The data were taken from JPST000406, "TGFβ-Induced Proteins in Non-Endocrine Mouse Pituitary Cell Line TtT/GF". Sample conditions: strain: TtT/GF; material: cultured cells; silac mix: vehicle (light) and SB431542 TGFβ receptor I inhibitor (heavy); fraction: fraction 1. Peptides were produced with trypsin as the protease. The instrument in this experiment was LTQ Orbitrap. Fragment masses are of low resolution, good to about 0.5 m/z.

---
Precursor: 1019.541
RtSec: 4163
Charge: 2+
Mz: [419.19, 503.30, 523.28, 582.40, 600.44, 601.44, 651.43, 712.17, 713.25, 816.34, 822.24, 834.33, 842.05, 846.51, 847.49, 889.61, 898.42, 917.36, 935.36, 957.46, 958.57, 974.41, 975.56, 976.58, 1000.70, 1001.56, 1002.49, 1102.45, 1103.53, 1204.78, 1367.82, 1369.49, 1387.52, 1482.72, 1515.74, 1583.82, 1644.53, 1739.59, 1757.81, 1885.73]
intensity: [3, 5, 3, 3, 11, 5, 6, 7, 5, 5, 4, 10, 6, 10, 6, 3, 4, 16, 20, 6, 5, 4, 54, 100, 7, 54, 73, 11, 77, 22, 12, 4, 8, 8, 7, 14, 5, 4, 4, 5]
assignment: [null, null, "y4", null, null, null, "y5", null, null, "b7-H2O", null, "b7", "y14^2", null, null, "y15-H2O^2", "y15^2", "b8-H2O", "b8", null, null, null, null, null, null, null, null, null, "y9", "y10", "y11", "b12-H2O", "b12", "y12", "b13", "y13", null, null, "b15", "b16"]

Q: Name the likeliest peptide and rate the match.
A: EIIVTDYTPQNLQELQK[+6.0201]
Probability correct: 99%

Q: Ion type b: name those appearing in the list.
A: b7, b8, b12, b13, b15 and b16.

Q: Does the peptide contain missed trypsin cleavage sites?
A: Zero missed sites.

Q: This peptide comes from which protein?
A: Indolethylamine N-methyltransferase (Inmt, P40936), residues 81 to 97.

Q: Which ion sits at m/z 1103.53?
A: That peak, m/z 1103.53, is y9: the last 9 residues (PQNLQELQK), charge 1+.